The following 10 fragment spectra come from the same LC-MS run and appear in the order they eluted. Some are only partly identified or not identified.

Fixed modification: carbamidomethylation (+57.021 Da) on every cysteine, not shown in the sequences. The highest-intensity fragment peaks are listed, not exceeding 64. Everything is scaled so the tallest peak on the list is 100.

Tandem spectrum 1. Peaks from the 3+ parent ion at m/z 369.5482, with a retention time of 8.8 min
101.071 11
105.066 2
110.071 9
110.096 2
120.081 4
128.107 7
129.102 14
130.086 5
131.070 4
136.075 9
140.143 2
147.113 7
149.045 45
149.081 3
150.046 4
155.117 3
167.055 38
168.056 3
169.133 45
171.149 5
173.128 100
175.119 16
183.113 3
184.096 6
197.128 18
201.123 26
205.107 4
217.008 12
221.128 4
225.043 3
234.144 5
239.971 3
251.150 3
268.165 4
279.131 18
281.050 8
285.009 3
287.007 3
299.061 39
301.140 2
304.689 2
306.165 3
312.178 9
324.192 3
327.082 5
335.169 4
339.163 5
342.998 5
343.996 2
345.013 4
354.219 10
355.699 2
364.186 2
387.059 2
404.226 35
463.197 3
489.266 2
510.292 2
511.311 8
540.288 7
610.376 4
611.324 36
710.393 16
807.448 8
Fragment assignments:
immonium H	110.071
a2	173.128
y1	175.119
b2-H2O	183.113
b2	201.123
int(PVA)	268.165
y4 2+	306.165
y2	312.178
y5 2+	355.699
y6 2+	404.226
y3	540.288
y4	611.324
y5	710.393
y6	807.448
Plausible peptides:
  TVVPVAK(succ)HR 99%
Chemical formula: C49H83N15O14; Precursor error: -1.5 ppm; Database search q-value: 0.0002; Species: Mus musculus

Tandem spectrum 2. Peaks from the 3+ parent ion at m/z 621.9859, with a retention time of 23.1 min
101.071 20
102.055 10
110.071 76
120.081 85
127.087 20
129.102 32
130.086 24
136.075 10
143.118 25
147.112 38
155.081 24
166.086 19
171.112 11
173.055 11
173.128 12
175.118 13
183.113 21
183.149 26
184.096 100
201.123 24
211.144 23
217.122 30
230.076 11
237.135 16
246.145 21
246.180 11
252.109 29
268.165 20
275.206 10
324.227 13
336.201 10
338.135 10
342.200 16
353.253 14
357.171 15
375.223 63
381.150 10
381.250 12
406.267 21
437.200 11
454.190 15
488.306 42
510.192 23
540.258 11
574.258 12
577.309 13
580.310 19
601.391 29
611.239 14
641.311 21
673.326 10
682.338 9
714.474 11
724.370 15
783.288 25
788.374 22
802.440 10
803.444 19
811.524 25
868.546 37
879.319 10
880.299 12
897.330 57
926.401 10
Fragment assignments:
immonium E	102.055
immonium H	110.071
y1-H2O	129.102
y1-NH3	130.086
y1	147.112
b2	252.109
int(GPL)	268.165
int(PLI)	324.227
y2	375.223
b3	381.150
int(GPLI)	381.250
y6 2+	406.267
y3	488.306
b4	510.192
y4	601.391
b5	611.239
y5	714.474
b7	783.288
y6	811.524
y7	868.546
b8-H2O	879.319
b8-NH3	880.299
b8	897.330
Plausible peptides:
  HNEETGDNVGPLIIK(succ)K 99%
Chemical formula: C80H130N22O29; Precursor error: -0.8 ppm; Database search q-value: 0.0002; Species: Mus musculus

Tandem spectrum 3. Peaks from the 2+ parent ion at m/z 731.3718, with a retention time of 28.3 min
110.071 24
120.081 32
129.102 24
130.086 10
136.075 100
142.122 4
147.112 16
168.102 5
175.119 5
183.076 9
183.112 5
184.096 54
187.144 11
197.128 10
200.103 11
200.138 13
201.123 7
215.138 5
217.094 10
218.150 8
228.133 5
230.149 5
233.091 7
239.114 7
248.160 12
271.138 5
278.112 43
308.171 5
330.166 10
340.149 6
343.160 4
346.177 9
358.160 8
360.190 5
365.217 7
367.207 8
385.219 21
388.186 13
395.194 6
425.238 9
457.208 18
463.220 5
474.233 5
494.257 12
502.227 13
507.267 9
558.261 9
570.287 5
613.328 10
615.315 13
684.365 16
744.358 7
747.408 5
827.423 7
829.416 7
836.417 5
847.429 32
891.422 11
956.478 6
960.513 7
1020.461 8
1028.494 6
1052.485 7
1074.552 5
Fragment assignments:
immonium H	110.071
y1-H2O	129.102
y1-NH3	130.086
immonium Y	136.075
y1	147.112
a2	197.128
int(NI-CO)	200.138
int(NI)	228.133
y2-H2O	230.149
int(HT)	239.114
y2	248.160
int(YN)	278.112
a3	360.190
y3-H2O	367.207
y3	385.219
b3	388.186
int(YAK(succ))	463.220
a4	474.233
b4	502.227
y4	613.328
b5	615.315
y5	684.365
y6-H2O	829.416
y6	847.429
y7	960.513
y8	1074.552
Plausible peptides:
  (pyro)-QLYNIYAK(succ)HTK 99%
Chemical formula: C68H100N16O20; Precursor error: -0.6 ppm; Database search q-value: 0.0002; Species: Mus musculus

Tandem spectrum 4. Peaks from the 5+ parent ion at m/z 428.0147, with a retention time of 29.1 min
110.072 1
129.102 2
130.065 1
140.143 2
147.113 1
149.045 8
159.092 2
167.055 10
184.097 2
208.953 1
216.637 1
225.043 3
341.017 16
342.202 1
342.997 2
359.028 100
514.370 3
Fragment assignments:
immonium H	110.072
y1-H2O	129.102
y1	147.113
immonium W	159.092
y8 3+	342.202
Plausible peptides:
  K(succ)EEEHMIDWVEKHVVK 40%
  KEEEHMIDWVEK(succ)HVVK 15%
The doubt is over which residue is modified.

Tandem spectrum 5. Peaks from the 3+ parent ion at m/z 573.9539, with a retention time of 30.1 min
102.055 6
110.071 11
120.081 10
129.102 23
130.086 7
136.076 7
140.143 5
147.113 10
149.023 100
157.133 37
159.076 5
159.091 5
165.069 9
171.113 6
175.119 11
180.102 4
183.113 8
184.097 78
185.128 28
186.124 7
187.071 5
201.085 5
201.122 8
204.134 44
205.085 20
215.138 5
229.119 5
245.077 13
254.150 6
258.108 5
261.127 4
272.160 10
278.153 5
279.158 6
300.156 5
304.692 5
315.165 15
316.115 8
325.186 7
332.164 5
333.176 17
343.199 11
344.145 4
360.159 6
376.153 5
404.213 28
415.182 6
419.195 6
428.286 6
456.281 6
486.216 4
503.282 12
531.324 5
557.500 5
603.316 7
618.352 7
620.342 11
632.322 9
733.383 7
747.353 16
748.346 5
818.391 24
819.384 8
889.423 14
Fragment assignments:
immonium E	102.055
y1-H2O	129.102
y1-NH3	130.086
y1	147.113
a2	157.133
b2	185.128
y2-H2O	186.124
y2	204.134
b3-H2O	254.150
int(AAD)	258.108
b3	272.160
int(EVA)	300.156
y3-H2O	315.165
int(ADE)	316.115
b4-H2O	325.186
int(AIM(ox))	332.164
y3	333.176
b4	343.199
int(DEV)	344.145
y4	404.213
int(ADEV)	415.182
int(SAIM(ox))	419.195
a5	428.286
b5	456.281
int(K(succ)AAD)	486.216
y5	503.282
b6	603.316
y6	632.322
y7	747.353
y8	818.391
y9	889.423
Plausible peptides:
  IASAIM(ox)K(succ)AADEVAEGK 99%
Chemical formula: C72H122N18O28S; Precursor error: +0.1 ppm; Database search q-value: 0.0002; Species: Mus musculus

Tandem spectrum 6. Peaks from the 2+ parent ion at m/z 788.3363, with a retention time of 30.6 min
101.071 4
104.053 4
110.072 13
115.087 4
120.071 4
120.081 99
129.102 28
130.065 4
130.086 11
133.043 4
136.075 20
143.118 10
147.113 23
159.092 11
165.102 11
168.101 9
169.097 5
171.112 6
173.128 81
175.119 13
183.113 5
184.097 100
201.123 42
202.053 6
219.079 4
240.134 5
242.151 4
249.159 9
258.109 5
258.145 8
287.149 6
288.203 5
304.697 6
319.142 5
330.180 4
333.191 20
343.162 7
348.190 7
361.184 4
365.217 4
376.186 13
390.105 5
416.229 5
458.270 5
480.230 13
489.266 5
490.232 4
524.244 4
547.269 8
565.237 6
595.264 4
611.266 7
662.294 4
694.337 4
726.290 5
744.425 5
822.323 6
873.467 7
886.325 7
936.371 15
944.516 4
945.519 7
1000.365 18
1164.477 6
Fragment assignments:
immonium M	104.053
immonium F	120.081
y1-H2O	129.102
y1-NH3	130.086
immonium C(cam)	133.043
y1	147.113
immonium W	159.092
a2	173.128
b2-H2O	183.113
b2	201.123
b3-H2O	330.180
y2	333.191
int(K(succ)N)	343.162
b3	348.190
int(FK(succ))	376.186
int(NCD)	390.105
y3-CH4SO	416.229
y3	480.230
int(LFK(succ))	489.266
int(FK(succ)N)	490.232
y4-CH4SO	547.269
y4	611.266
y5-CH4SO	662.294
y5	726.290
y6-CH4SO	822.323
y6	886.325
y7-CH4SO	936.371
y7	1000.365
y8-CH4SO	1164.477
Plausible peptides:
  SLFK(succ)NCDMM(ox)WK 95%
  SLFK(succ)NCDM(ox)MWK 5%
The doubt is over which residue is modified.
Chemical formula: C68H102N16O21S3; Precursor error: +0.8 ppm; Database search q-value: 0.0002; Species: Mus musculus

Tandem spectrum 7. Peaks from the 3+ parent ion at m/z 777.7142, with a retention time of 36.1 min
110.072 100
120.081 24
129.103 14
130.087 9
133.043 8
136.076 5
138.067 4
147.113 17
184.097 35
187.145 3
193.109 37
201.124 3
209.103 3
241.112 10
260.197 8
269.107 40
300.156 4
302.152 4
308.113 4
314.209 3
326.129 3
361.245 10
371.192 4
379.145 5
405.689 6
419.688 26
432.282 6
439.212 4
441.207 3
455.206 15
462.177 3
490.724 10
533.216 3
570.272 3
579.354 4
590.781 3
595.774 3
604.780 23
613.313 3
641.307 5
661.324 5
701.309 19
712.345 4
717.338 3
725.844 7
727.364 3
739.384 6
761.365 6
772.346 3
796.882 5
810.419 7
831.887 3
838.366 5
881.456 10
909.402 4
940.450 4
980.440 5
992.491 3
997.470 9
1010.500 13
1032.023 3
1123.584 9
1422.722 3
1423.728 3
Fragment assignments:
immonium H	110.072
immonium F	120.081
y1-H2O	129.103
y1-NH3	130.087
immonium C(cam)	133.043
y1	147.113
int(HA)	209.103
a2	241.112
y2	260.197
b2	269.107
int(AK(succ))	300.156
int(MGL)	302.152
b3	326.129
y3	361.245
int(AAK(succ))	371.192
int(ACF)	379.145
b7 2+	419.688
y4	432.282
b4	439.212
b8 2+	455.206
b9 2+	490.724
y5	579.354
b10-H2O 2+	595.774
b10 2+	604.780
b11 2+	661.324
b6	701.309
b12-NH3 2+	717.338
b12 2+	725.844
y6	739.384
b13 2+	761.365
b14 2+	796.882
y7	810.419
b7	838.366
y8	881.456
b8	909.402
b9	980.440
y9-H2O	992.491
y9	1010.500
y18 2+	1032.023
y10	1123.584
y12	1422.722
y12 isotope	1423.728
Plausible peptides:
  HMGLFDHAAK(succ)IEAACFATIK 99%
Chemical formula: C104H159N27O30S2; Precursor error: +0.9 ppm; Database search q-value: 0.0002; Species: Mus musculus

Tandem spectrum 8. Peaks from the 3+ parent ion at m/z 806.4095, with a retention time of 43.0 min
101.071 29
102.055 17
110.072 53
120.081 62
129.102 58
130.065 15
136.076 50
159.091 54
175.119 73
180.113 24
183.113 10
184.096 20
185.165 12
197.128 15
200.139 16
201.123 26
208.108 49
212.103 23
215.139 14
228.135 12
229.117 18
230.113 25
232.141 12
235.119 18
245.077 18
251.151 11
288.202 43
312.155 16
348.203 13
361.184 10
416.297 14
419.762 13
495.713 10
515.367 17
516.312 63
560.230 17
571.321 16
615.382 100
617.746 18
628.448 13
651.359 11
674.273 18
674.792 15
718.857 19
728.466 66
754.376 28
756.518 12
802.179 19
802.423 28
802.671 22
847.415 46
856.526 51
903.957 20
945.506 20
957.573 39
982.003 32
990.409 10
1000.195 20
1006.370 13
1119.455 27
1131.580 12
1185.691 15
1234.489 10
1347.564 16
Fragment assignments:
immonium Q	101.071
immonium E	102.055
immonium H	110.072
immonium F	120.081
immonium Y	136.076
y1	175.119
int(LT-H2O)	197.128
int(ID-CO)	201.123
int(TQ-H2O)	212.103
int(LT)	215.139
int(ID)	229.117
int(TQ)	230.113
int(PH)	235.119
int(DE)	245.077
y2	288.202
b3	348.203
b8 2+	495.713
y3	516.312
b9 2+	560.230
y4	615.382
y5	728.466
y6	856.526
y7	957.573
b8	990.409
b9	1119.455
y9	1185.691
b11	1347.564
Plausible peptides:
  IPHFGYCDEIDLTQLVK(succ)LR 99%
Chemical formula: C109H169N27O33S; Precursor error: -1.2 ppm; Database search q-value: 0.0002; Species: Mus musculus

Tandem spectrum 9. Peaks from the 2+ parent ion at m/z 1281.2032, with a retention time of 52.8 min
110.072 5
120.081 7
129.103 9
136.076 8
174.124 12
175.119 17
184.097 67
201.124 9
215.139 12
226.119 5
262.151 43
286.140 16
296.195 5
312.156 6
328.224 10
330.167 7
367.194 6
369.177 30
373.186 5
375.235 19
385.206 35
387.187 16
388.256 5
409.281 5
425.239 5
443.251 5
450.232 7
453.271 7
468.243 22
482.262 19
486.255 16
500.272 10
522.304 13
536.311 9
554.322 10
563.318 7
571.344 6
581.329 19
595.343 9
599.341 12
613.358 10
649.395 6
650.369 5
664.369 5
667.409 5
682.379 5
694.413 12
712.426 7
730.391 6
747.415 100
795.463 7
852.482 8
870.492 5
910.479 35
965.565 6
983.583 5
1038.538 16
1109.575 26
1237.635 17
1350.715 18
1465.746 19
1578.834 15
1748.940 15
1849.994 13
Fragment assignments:
immonium F	120.081
a2	129.103
immonium Y	136.076
y1	175.119
int(IS)	201.124
int(TL)	215.139
int(PQ)	226.119
y2	262.151
int(GK(succ))	286.140
int(K(succ)T-H2O)	312.156
int(TLL)	328.224
int(K(succ)T)	330.167
b3-H2O	367.194
int(GK(succ)T-H2O)	369.177
int(PQF)	373.186
y3	375.235
b3	385.206
int(GK(succ)T)	387.187
int(K(succ)TL-H2O)	425.239
int(K(succ)TL)	443.251
b4-H2O	468.243
b4	486.255
int(GK(succ)TL)	500.272
y4	522.304
a5	571.344
b5-H2O	581.329
b5	599.341
y5	650.369
b6-H2O	694.413
b6	712.426
y6-NH3	730.391
y6	747.415
b7-H2O	795.463
b8-H2O	852.482
b8	870.492
y7	910.479
b9-H2O	965.565
b9	983.583
y8	1038.538
y9	1109.575
y10	1237.635
y11	1350.715
y12	1465.746
y13	1578.834
y15	1748.940
y16	1849.994
Plausible peptides:
  VGK(succ)TLLTGLLDLQAQYPQFISR 99%
Chemical formula: C117H189N29O35; Precursor error: +0.7 ppm; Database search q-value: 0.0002; Species: Mus musculus

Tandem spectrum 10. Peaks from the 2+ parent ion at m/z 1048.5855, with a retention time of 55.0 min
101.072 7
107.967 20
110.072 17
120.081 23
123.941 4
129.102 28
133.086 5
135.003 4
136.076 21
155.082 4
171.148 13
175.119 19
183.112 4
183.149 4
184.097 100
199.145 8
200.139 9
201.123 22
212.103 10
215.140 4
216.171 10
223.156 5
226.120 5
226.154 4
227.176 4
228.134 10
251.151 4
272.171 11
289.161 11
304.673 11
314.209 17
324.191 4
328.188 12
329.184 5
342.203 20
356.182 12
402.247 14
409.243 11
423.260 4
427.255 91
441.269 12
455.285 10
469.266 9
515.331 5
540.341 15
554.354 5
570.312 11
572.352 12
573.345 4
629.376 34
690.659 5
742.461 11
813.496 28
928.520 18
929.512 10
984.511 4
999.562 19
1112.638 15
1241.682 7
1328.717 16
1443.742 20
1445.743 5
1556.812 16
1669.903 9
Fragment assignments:
a2	171.148
y1	175.119
b2	199.145
int(LN-CO)	200.139
int(LL)	227.176
int(LN)	228.134
y2	289.161
int(K(succ)L-CO)	314.209
int(VK(succ))	328.188
int(K(succ)L)	342.203
y3	402.247
b3-H2O	409.243
b3	427.255
int(VK(succ)L)	441.269
int(K(succ)LL)	455.285
y4	515.331
b4	540.341
int(VK(succ)LL)	554.354
int(K(succ)LLD)	570.312
y5	572.352
y6	629.376
y7	742.461
y8	813.496
y9	928.520
b8	984.511
y10	999.562
y11	1112.638
y12	1241.682
y13	1328.717
y14	1443.742
y15	1556.812
y16	1669.903
Plausible peptides:
  VVK(succ)LLDSELADALGGLLNR 99%
Chemical formula: C92H158N24O31; Precursor error: +1.9 ppm; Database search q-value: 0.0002; Species: Mus musculus

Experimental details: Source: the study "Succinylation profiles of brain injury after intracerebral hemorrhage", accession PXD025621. The sample originates from Mus musculus. Recorded for this sample: strain: C57BL/6; material: brain tissue; treatment: sham (saline injection); time: 3 days after surgery; extract: succinyllysine-enriched peptides. Cleaved with trypsin. Instrument: Q Exactive HF (fragmentation by HCD).